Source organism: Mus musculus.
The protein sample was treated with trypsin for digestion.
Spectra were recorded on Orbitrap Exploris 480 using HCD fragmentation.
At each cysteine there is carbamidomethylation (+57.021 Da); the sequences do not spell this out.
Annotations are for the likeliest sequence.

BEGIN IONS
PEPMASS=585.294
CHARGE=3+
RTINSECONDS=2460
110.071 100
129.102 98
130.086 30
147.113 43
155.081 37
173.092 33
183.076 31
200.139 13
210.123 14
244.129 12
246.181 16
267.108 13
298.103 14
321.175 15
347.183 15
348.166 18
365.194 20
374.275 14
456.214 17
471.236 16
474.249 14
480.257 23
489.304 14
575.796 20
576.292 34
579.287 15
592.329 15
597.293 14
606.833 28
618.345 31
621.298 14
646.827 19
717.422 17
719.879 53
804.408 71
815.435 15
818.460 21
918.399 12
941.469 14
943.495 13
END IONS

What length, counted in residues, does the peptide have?
Peptide length = 15 residues.

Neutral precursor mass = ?
1752.860 Da, i.e. (m/z − 1.00728) × 3.

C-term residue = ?
Lysine, symbol K.

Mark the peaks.
147.113 = y1; 246.181 = y2; 374.275 = y3; 489.304 = y4; 618.345 = y5; 818.460 = y7; 606.833 = y10 2+; 719.879 = y12 2+; 480.257 = y12 3+; 129.102 = y1-H2O; 130.086 = y1-NH3; 183.076 = b2-H2O; 298.103 = b3-H2O; 918.399 = b8-H2O; 173.092 = a2; 579.287 = parent-H2O 3+; 244.129 = internal DK; 267.108 = internal EH; 621.298 = internal PEHEK; 110.071 = imm. H

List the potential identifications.
1) EADPEHEKTVEDKVK | very strong
Probable second peptide in the scan: QVHPDTGISSK, charge 2, m/z 584.80; its peaks: 321.175 = y3; 365.194 = b3; 592.329 = y6; 804.408 = y8; 941.469 = y9